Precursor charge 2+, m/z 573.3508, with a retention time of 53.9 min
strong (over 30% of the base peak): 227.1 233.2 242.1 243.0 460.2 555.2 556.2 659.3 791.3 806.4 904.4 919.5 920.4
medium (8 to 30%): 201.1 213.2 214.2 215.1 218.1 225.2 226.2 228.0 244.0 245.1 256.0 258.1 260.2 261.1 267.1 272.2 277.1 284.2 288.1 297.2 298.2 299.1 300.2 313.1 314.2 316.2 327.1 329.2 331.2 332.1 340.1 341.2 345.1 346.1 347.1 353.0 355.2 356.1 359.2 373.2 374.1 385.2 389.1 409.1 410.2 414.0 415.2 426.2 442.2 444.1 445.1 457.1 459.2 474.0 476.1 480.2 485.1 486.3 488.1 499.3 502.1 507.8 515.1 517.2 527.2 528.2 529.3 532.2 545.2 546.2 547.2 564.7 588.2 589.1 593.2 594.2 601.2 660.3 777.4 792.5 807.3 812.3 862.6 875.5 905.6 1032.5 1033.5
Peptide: LLIFAAGELAK
Probability: 0.99
Mods: none
Calculated mass: 1144.6856 Da
Precursor error: +1.3 ppm
Matched intensity: 28%
Bond coverage: 8 of 10
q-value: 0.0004
Protein: Urease subunit gamma (ureA, P75030)
Protein's organism: Bacillus subtilis
Observed mass: 1144.687 Da
Assignments: y2 218.1; y3 331.2; y4 460.2; y5 517.2; y7 659.3; y8 806.4; y9 919.5; y10 1032.5; b2 227.1; b3 340.1; y2-NH3 201.1; y5-H2O 499.3; y7 M+1 660.3; y8 M+1 807.3; y9 M+1 920.4; y10 M+1 1033.5

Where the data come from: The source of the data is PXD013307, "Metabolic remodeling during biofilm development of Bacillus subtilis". Sample source (organism): Bacillus subtilis subsp. subtilis NCIB 3610 = ATCC 6051 = DSM 10. Experimental condition: strain: NCIB 3610; material: pellicle biofilm cells; time: 28 h. The enzyme used for digestion was trypsin. The data were collected using HCD fragmentation. Fragment tolerance: 0.5 m/z.